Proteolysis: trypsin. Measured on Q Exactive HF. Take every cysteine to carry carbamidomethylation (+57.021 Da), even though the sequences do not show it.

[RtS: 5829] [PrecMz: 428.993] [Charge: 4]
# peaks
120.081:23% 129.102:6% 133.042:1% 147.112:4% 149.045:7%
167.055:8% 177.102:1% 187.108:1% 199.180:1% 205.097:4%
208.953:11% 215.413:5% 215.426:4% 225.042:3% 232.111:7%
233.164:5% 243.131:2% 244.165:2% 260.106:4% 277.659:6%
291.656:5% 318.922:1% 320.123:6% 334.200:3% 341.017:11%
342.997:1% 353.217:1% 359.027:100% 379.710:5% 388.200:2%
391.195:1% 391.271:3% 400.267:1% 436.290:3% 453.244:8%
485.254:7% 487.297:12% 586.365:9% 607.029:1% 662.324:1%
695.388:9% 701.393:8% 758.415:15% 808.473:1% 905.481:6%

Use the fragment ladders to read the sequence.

The precursor, m/z 428.993 with charge state 4+, has neutral mass 1711.943 Da.

y ladder, read from the C-terminal end, beginning with water plus a proton (19.018):
y1 147.112: +128.094 = K
y2 244.165: +97.053 = P
y3 400.267: +156.102 = R
y4 487.297: +87.030 = S
y5 586.365: +99.068 = V
y6 701.393: +115.028 = D
y7 758.415: +57.022 = G
y8 905.481: +147.066 = F
Beyond the last y ion, up to the whole peptide (MH+): 807.47 = residues not identified by this step

b series, reading in from the N-terminus, initial value a proton (1.007):
b2 260.106: +259.099 = a gap that could be C(+57.02) + V, or M + Q
b3 388.200: +128.094 = K
b4 485.254: +97.054 = P
b6 695.388: +210.134 = a gap that could be L/I + P
b7 808.473: +113.085 = L/I

Partial sequence: {259.099}KP{210.134}LFGDVSRPK. L is written for L/I.

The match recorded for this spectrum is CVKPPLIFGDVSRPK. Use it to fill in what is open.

C[+57.0215]V weighs 259.099, for the gap of 259.099.
PL weighs 210.137, for the gap of 210.134.
Whole peptide: calculated 1711.944 Da, measured 1711.943.

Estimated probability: 0.99
Ion assignments: 120.081 = imm F | 129.102 = y_1-H2O | 133.042 = a_1 | 147.112 = y_1 | 232.111 = a_2 | 243.131 = b_4++ | 244.165 = y_2 | 260.106 = b_2 | 291.656 = b_5++ | 320.123 = internal-FGD | 379.710 = y_7++ | 388.200 = b_3 | 400.267 = y_3 | 436.290 = internal-KPPL | 453.244 = y_8++ | 485.254 = b_4 | 487.297 = y_4 | 586.365 = y_5 | 695.388 = b_6 | 701.393 = y_6 | 758.415 = y_7 | 808.473 = b_7 | 905.481 = y_8